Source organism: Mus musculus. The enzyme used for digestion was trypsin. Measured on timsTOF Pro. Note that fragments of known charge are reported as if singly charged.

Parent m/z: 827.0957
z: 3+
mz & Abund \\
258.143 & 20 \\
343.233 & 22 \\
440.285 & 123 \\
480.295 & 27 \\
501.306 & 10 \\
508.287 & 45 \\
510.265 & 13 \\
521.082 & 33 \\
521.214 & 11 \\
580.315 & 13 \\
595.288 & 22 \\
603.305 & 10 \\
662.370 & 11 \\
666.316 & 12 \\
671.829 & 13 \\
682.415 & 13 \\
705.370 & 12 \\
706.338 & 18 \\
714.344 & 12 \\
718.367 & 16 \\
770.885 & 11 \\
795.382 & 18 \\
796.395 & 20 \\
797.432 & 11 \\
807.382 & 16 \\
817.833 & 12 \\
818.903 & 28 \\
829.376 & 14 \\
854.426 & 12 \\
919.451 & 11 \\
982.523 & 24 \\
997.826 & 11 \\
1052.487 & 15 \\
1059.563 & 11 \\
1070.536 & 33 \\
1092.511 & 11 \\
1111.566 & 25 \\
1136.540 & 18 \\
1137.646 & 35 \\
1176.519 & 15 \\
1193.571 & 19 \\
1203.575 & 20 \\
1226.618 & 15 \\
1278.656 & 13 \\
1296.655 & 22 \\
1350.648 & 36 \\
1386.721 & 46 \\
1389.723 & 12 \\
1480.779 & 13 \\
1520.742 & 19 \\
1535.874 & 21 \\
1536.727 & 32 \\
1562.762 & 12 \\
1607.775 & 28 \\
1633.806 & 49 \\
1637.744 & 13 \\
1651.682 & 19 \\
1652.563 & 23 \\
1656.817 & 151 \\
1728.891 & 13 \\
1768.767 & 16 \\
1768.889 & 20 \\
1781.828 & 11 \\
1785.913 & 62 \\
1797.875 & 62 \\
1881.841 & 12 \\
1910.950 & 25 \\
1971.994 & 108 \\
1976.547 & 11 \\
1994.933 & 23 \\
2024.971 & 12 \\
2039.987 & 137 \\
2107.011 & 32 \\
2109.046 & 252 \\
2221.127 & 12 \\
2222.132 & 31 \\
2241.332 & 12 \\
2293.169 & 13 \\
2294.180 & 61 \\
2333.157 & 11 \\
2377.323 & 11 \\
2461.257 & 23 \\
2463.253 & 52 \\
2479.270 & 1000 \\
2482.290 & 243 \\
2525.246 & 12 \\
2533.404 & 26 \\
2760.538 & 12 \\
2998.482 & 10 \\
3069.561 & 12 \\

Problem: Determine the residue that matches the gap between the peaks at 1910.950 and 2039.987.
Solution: The gap is 129.037, which matches glutamate (E), residue mass 129.043.

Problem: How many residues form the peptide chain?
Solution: It contains 22 residues.

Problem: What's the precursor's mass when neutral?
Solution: Take the m/z, subtract 1.00728, multiply what remains by 3, and you get 2478.265 Da.

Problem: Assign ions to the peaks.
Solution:
343.233: y3 +PVK
440.285: y4 +P
682.415: y6 +LE
982.523: y8 +HY
1111.566: y9 +E
1296.655: y11 +AN
705.370: y12 2+ +L
1480.779: y13 +A
1728.891: y15 +TF
1785.913: y16 +G
1971.994: y17 +W
2109.046: y18 +H
2222.132: y19 +I
2293.169: y20 +A
258.143: b3 +SVA
508.287: b5 +IH
1070.536: b10
1797.875: b16
1910.950: b17 +L
2039.987: b18 +E
2333.157: b21 +PPV
1278.656: y11-H2O
1768.889: y16-NH3
480.295: a5
2479.270: p

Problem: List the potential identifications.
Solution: SVAIHWGTFALANEHYLEPPVK, 0.99

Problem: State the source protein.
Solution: N-acyl-phosphatidylethanolamine-hydrolyzing phospholipase D (Napepld, Q8BH82), residues 339 to 360.

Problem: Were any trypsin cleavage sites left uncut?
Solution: No missed sites.

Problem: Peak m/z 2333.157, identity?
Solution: At m/z 2333.157: b21, corresponding to the first 21 residues (SVAIHWGTFALANEHYLEPPV), charge 1+.